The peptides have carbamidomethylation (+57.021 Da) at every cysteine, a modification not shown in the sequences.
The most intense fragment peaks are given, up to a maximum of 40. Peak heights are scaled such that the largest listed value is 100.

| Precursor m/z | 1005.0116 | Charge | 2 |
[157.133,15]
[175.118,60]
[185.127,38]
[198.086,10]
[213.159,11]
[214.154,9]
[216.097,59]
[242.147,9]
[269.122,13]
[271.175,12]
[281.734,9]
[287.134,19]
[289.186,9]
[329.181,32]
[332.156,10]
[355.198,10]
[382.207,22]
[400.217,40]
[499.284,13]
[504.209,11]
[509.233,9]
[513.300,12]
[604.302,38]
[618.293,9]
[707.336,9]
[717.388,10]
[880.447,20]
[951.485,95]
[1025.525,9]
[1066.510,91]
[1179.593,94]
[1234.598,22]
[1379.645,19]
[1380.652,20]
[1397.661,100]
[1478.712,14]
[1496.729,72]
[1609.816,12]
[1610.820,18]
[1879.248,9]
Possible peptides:
1. LASQIVW(+31.99)LDAYITNVDR | 90%
Modifications: dioxidation on W7 | Monoisotopic mass: 2008.0266 Da | Share of listed intensity explained: 88% | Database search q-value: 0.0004 | From protein: HipA-like kinase domain-containing protein (Fjoh_2564, A5FGT1) | Organism: Flavobacterium johnsoniae | Precursor neutral mass: 2008.009 Da
Annotation: 175.118 y1; 604.302 y5; 717.388 y6; 880.447 y7; 951.485 y8; 1066.510 y9; 1179.593 y10; 1397.661 y11; 1496.729 y12; 1609.816 y13; 185.127 b2; 400.217 b4; 513.300 b5; 1379.645 y11-H2O; 1478.712 y12-H2O; 382.207 b4-H2O; 157.133 a2; 198.086 int(SQ-H2O); 213.159 int(IV); 214.154 int(QI-CO); 216.097 int(SQ); 242.147 int(QI); 269.122 int(ASQ-H2O); 287.134 int(ASQ); 329.181 int(SQI); 332.156 int(W(+31.99)L); 1380.652 y11-H2O isotope; 1610.820 y13 isotope

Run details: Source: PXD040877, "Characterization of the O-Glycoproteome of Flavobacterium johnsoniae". Organism(s): Flavobacterium johnsoniae UW101. The peptides result from digestion with trypsin. The instrument was Orbitrap Fusion Lumos.